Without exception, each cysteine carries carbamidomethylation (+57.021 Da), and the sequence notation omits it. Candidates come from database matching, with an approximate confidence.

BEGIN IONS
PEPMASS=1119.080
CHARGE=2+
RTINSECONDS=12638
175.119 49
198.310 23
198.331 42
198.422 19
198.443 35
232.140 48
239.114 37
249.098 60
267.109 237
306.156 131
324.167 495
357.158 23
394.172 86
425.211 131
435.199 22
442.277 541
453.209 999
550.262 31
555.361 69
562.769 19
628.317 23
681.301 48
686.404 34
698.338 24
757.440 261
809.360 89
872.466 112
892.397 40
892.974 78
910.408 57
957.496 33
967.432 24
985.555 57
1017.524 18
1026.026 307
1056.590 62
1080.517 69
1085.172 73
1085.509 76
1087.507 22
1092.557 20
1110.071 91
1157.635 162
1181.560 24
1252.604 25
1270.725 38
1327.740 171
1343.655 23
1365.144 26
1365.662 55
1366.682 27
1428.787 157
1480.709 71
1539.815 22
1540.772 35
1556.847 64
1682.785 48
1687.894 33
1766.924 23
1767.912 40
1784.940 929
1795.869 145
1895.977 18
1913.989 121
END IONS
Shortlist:
1. SVHEPMQTGITAIDAMIPIGR - 0.99
Chemical formula: C96H161N27O30S2; Neutral mass: 2236.145 Da; Order not fixed by the main ion series: S1-V2, P18-I19
Ion assignments: y1 (175.12); y2 (232.14); y4 (442.28); y5 (555.36); y6 (686.40); y7 (757.44); y8 (872.47); y9 (985.56); y10 (1056.59); y11 (1157.64); y12 (1270.73); y13 (1327.74); y14 (1428.79); y15 (1556.85); y16 (1687.89); y17 (1784.94); y17^2 (892.97); y18 (1913.99); y18^2 (957.50); y19^2 (1026.03); b3 (324.17); b4 (453.21); b5 (550.26); b6 (681.30); b7 (809.36); b8 (910.41); b9 (967.43); b10 (1080.52); b11 (1181.56); b12 (1252.60); b14 (1480.71); b16 (1682.79); b17 (1795.87); y15-NH3 (1539.82); y17-H2O (1766.92); y17-NH3 (1767.91); y18-H2O (1895.98); b3-H2O (306.16); b4-H2O (435.20); b8-H2O (892.40); a4 (425.21); parent-H2O^2 (1110.07); internal-HE-CO (239.11); internal-HE-H2O (249.10); internal-HE (267.11); internal-PMQ (357.16); internal-PMQTGI (628.32)

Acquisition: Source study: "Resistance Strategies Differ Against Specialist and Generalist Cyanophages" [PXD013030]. Digestion enzyme: trypsin. Spectra were recorded on Q Exactive using HCD fragmentation.